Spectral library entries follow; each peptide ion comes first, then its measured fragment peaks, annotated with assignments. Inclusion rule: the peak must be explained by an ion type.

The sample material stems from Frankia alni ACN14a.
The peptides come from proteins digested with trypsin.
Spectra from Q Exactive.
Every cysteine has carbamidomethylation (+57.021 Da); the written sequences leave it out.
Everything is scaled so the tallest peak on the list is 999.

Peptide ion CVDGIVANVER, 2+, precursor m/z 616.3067
232.112 (Intensität 999) a2
972.511 (Intensität 649) y9
175.119 (Intensität 400) y1
86.097 (Intensität 308) Imm-L/I
687.379 (Intensität 192) y6
857.483 (Intensität 148) y8
260.107 (Intensität 146) b2
588.309 (Intensität 142) y5
133.043 (Intensität 120) a1
955.487 (Intensität 66) y9-NH3
Assignment confidence: high

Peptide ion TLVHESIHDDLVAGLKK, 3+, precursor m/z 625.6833
187.144 (Intensität 999) a2
129.102 (Intensität 771) y1-H2O
201.123 (Intensität 700) int. SI
215.139 (Intensität 594) b2
574.273 (Intensität 473) b10 2+
781.421 (Intensität 395) y14 2+
229.118 (Intensität 298) int. DL
831.456 (Intensität 281) y15 2+ M+1
630.814 (Intensität 259) b11 2+
830.951 (Intensität 248) y15 2+
958.557 (Intensität 241) y9
516.350 (Intensität 222) y5
147.113 (Intensität 222) y1
521.283 (Intensität 221) y14 3+
554.306 (Intensität 210) y15 3+
275.207 (Intensität 174) y2
548.308 (Intensität 157) y10 2+
615.424 (Intensität 149) y6
237.135 (Intensität 146) int. VH
712.894 (Intensität 145) y13 2+
130.086 (Intensität 141) y1-NH3
843.534 (Intensität 131) y8
445.310 (Intensität 125) y4
704.390 (Intensität 118) y13-H2O 2+ M+1
267.108 (Intensität 108) int. HE
667.343 (Intensität 92) b6
1095.620 (Intensität 92) y10
762.419 (Intensität 88) b7-H2O
703.884 (Intensität 85) y13-H2O 2+
728.503 (Intensität 81) y7
459.246 (Intensität 80) b8 2+
744.379 (Intensität 78) b14 2+
1295.722 (Intensität 71) y12
Assignment confidence: high

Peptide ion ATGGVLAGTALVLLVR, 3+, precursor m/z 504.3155
500.356 (Intensität 999) y4
599.425 (Intensität 828) y5
387.272 (Intensität 568) y3
712.508 (Intensität 465) y6
175.119 (Intensität 394) y1
145.097 (Intensität 352) a2
173.092 (Intensität 317) b2
274.187 (Intensität 244) y2
185.165 (Intensität 234) int. VL-CO
941.616 (Intensität 199) y9
783.547 (Intensität 182) y7
781.420 (Intensität 176) b10-H2O
213.160 (Intensität 169) int. VL
214.119 (Intensität 165) int. GGV
710.382 (Intensität 144) b9-H2O
1012.654 (Intensität 131) y10
212.103 (Intensität 116) b3-H2O
257.160 (Intensität 112) y2-NH3
994.644 (Intensität 107) y10-H2O
370.246 (Intensität 100) y3-NH3
157.134 (Intensität 100) int. LA-CO
923.605 (Intensität 96) y9-H2O
185.129 (Intensität 92) int. LA
481.278 (Intensität 92) b6-H2O
386.200 (Intensität 78) b5
609.334 (Intensität 77) b8-H2O
499.288 (Intensität 75) b6
552.312 (Intensität 70) b7-H2O
799.436 (Intensität 70) b10
358.210 (Intensität 67) a5
570.327 (Intensität 65) b7
368.190 (Intensität 63) b5-H2O
155.082 (Intensität 62) b2-H2O
326.243 (Intensität 58) int. LVL
894.502 (Intensität 56) b11-H2O
227.176 (Intensität 55) int. LL
327.203 (Intensität 52) int. GGVL
158.093 (Intensität 50) y1-NH3
627.345 (Intensität 49) b8
287.134 (Intensität 49) b4
728.396 (Intensität 47) b9
199.181 (Intensität 44) int. LL-CO
216.098 (Intensität 42) int. TGG
884.591 (Intensität 41) y8
Assignment confidence: high

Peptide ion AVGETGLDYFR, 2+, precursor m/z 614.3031
143.118 (Intensität 999) a2
1057.495 (Intensität 657) y9
171.113 (Intensität 400) b2
871.431 (Intensität 384) y7
770.383 (Intensität 265) y6
485.251 (Intensität 228) y3
175.119 (Intensität 160) y1
600.276 (Intensität 156) y4
228.134 (Intensität 145) b3
86.097 (Intensität 131) Imm-L/I
187.071 (Intensität 120) int. GE
713.363 (Intensität 71) y5
159.077 (Intensität 66) int. TG
1000.477 (Intensität 59) y8
1039.487 (Intensität 59) y9-H2O
288.119 (Intensität 55) int. GET
322.186 (Intensität 43) y2
329.183 (Intensität 42) a4
286.139 (Intensität 40) int. VGE
270.107 (Intensität 34) int. GET-H2O
520.249 (Intensität 33) y9-H2O 2+
357.177 (Intensität 32) b4
136.076 (Intensität 32) Imm-Y
102.055 (Intensität 29) Imm-E
120.081 (Intensität 27) Imm-F
141.066 (Intensität 27) int. TG-H2O
129.103 (Intensität 26) int. VG-CO
157.097 (Intensität 25) int. VG
305.162 (Intensität 24) y2-NH3
387.189 (Intensität 21) int. VGET
468.229 (Intensität 19) y3-NH3
158.093 (Intensität 19) y1-NH3
231.097 (Intensität 19) int. ET
458.224 (Intensität 19) b5
854.401 (Intensität 13) y7-NH3
583.251 (Intensität 11) y4-NH3
Assignment confidence: high

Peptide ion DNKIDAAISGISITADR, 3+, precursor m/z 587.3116
662.347 (Intensität 999) y6
175.119 (Intensität 547) y1
462.231 (Intensität 537) y4
728.357 (Intensität 379) b7
919.484 (Intensität 370) y9
575.315 (Intensität 330) y5
832.452 (Intensität 266) y8
201.123 (Intensität 160) int. IS
173.129 (Intensität 154) int. IS-CO
361.183 (Intensität 149) y3
985.494 (Intensität 138) b10
143.118 (Intensität 129) int. GI-CO
775.430 (Intensität 122) y7
240.135 (Intensität 122) int. ISG-H2O
657.317 (Intensität 81) b6
841.443 (Intensität 79) b8
711.330 (Intensität 69) b7-NH3
258.145 (Intensität 61) int. ISG
229.117 (Intensität 60) int. ID
471.255 (Intensität 54) b4
157.133 (Intensität 54) int. AI-CO
185.129 (Intensität 53) int. AI
158.092 (Intensität 52) y1-NH3
171.112 (Intensität 49) int. GI
644.334 (Intensität 49) y6-H2O
710.349 (Intensität 49) b7-H2O
901.478 (Intensität 46) y9-H2O
273.119 (Intensität 44) y2-NH3
358.173 (Intensität 42) b3
Assignment confidence: high